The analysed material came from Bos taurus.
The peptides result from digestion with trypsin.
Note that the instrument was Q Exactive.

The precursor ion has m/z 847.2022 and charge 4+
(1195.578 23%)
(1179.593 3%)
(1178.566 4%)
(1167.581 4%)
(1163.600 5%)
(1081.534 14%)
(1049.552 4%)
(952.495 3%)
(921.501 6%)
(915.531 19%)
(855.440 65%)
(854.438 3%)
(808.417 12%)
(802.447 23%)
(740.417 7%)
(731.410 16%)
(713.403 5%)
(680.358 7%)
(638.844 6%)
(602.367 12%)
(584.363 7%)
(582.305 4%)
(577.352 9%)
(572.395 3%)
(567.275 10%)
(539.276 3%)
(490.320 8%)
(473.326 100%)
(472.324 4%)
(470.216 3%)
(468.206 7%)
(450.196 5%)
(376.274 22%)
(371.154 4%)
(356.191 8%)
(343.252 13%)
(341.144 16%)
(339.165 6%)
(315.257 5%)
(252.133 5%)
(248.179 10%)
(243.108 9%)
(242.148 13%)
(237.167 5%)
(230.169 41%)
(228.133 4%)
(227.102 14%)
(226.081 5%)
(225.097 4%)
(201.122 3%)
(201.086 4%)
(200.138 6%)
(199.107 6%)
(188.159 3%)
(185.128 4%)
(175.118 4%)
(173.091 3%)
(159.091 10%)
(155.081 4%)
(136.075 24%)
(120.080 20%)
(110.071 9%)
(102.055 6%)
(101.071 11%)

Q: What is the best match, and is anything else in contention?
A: (+229.16)-IFSYDPENPPGSEVLQIQNILAEEPK(+229.16) (confidence 99%)

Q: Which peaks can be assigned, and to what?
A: 101.07 -> imm. Q; 102.06 -> imm. E; 120.08 -> imm. F; 136.08 -> imm. Y; 155.08 -> internal PG; 173.09 -> internal AE-CO; 185.13 -> internal LA; 199.11 -> internal PE-CO; 200.14 -> internal NI-CO; 201.09 -> internal AE; 227.10 -> internal PE; 228.13 -> internal NI; 230.17 -> whole tag; 237.17 -> y2++; 242.15 -> internal LQ; 243.11 -> internal QN; 252.13 -> internal PPG; 315.26 -> a1; 339.17 -> internal PPGS; 341.14 -> internal PEN; 343.25 -> b1; 356.19 -> internal IQN; 371.15 -> internal PGSE; 376.27 -> y1; 468.21 -> internal PPGSE; 473.33 -> y2; 490.32 -> b2; 567.28 -> internal PPGSEV; 577.35 -> b3; 584.36 -> y3-H2O; 602.37 -> y3; 713.40 -> y4-H2O; 731.41 -> y4; 740.42 -> b4; 802.45 -> y5; 855.44 -> b5; 915.53 -> y6; 952.50 -> b6; 1081.53 -> b7; 1167.58 -> a8; 1195.58 -> b8